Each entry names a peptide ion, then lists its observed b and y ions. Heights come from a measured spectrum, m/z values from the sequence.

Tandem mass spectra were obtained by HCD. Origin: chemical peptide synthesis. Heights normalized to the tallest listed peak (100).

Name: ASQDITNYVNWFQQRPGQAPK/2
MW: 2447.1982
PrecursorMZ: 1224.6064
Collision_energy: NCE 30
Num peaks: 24
244.1656 30 y2
315.2027 10 y3
402.1619 60 b4
515.2460 20 b5
597.3355 50 y6
753.4366 20 y7
881.4952 20 y8
893.4000 30 b8
916.9632 30 y15++
967.4870 40 y16++
992.4683 20 b9
1009.5538 40 y9
1024.0291 50 y17++
1081.5425 20 y18++
1145.5718 10 y19++
1156.6222 60 y10
1292.5906 10 b11
1342.7015 40 y11
1456.7444 100 y12
1555.8129 50 y13
1718.8761 20 y14
1832.9191 20 y15
1851.8773 10 b15
1933.9668 20 y16

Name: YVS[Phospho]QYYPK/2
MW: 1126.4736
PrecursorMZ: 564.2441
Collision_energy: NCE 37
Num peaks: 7
147.1128 28 y1
244.1656 100 y2
263.1390 9 b2
407.2289 33 y3
570.2922 10 y4
698.3508 3 y5
865.3492 4 y6

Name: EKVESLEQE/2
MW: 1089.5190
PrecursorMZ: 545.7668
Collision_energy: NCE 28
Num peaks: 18
148.0604 100 y1
258.1448 15 b2
276.1190 80 y2
343.6896 2 b6++
357.2133 26 b3
405.1616 21 y3
408.2109 17 b7++
472.2402 9 b8++
486.2558 47 b4
518.2457 8 y4
573.2878 10 b5
605.2777 17 y5
686.3719 41 b6
734.3203 4 y6
815.4146 74 b7
833.3887 9 y7
943.4731 33 b8
961.4836 2 y8

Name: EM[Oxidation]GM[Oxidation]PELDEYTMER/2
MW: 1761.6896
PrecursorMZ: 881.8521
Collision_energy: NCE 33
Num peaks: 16
175.1190 12 y1
277.0853 6 b2
304.1616 3 y2
334.1067 16 b3
435.2020 5 y3
481.1421 5 b4
536.2497 9 y4
641.7846 10 y10++
699.3130 12 y5
715.3023 2 y11++
828.3557 20 y6
943.3826 21 y7
1056.4667 20 y8
1185.5093 6 y9
1282.5620 100 y10
1486.6189 4 y12

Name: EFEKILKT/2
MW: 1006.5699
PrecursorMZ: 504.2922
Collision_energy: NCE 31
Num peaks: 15
120.0655 100 y1
248.1605 92 y2
277.1183 42 b2
301.7154 9 y5++
361.2445 32 y3
406.1609 13 b3
439.7709 19 y7++
444.7631 87 b7++
474.3286 26 y4
534.2559 15 b4
602.4236 43 y5
647.3399 55 b5
731.4662 64 y6
760.4240 40 b6
888.5189 21 b7

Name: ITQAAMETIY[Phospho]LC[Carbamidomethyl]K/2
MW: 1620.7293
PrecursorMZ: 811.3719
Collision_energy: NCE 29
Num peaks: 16
147.1128 19 y1
215.1390 15 b2
307.1435 23 y2
343.1976 17 b3
414.2347 26 b4
420.2275 15 y3
485.2718 14 b5
616.3123 5 b6
663.2572 52 y4
704.3060 6 y11++
776.3412 27 y5
877.3889 65 y6
1006.4315 49 y7
1137.4720 100 y8
1208.5092 87 y9
1279.5463 69 y10

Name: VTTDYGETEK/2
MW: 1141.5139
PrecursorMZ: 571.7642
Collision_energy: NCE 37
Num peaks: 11
147.1128 27 y1
201.1234 46 b2
276.1554 19 y2
363.6689 1 y6++
377.2031 62 y3
506.2457 15 y4
563.2672 70 y5
726.3304 100 y6
841.3574 57 y7
942.4051 83 y8
1043.4528 36 y9

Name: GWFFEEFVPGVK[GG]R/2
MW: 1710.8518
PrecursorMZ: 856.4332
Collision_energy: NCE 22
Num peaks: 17
175.1190 4 y1
244.1080 5 b2
391.1765 8 b3
417.2568 4 y2
538.2449 3 b4
661.3486 4 y10++
667.2875 5 b5
670.3995 100 y5
734.8828 9 y11++
769.4679 19 y6
796.3301 7 b6
916.5363 20 y7
943.3985 15 b7
1042.4669 43 b8
1045.5789 14 y8
1174.6215 9 y9
1321.6899 8 y10

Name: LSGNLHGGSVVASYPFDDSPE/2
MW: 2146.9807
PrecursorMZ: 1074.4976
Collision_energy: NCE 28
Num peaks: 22
148.0604 2 y1
245.1132 100 y2
332.1452 14 y3
622.3307 9 b6
679.3522 3 b7
709.2675 2 y6
736.3737 3 b8
806.3203 57 y7
823.4057 7 b9
922.4741 13 b10
952.4447 2 b19++
969.3836 10 y8
1021.5425 25 b11
1056.4156 2 y9
1092.5796 20 b12
1127.4528 2 y10
1179.6117 13 b13
1342.6750 30 b14
1586.7961 3 b16
1701.8231 2 b17
1816.8501 3 b18
1903.8821 6 b19

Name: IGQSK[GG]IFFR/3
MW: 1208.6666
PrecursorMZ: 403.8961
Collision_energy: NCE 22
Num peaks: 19
171.1128 7 b2
175.1190 6 y1
235.1315 7 y3++
291.6736 5 y4++
299.1714 7 b3
314.6743 6 b5++
322.1874 27 y2
371.2163 2 b6++
386.2034 5 b4
412.7425 8 y5++
456.2585 11 y6++
469.2558 100 y3
520.2878 13 y7++
548.7985 46 y8++
582.3398 42 y4
628.3413 25 b5
741.4254 7 b6
824.4777 2 y5
911.5098 8 y6